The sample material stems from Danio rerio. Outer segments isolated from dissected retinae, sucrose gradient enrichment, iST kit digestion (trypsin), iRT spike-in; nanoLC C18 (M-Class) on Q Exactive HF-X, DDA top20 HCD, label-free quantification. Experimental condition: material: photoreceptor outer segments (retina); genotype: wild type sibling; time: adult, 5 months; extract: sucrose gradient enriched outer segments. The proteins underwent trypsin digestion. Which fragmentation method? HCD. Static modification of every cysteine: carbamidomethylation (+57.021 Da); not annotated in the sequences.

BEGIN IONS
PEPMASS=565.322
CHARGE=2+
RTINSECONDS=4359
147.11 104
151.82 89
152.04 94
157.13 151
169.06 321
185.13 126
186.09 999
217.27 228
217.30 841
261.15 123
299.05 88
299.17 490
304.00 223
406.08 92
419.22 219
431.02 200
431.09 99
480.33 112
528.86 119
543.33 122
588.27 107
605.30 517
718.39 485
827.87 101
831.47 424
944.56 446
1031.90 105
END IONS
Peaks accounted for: {"147.11": "y1", "261.15": "y2", "419.22": "y4", "605.30": "y5", "718.39": "y6", "831.47": "y7", "944.56": "y8", "186.09": "b2", "299.17": "b3", "588.27": "y5-17", "169.06": "b2-17"}
Rank 1: GQLLLWSANK - firm, 99%
Calculated mass: 1128.6291 Da
Share of listed intensity explained: 60%
Bond coverage: 7 of 9
Precursor neutral mass: 1128.629 Da
Stretches of unproven order: G1-Q2, S7-A8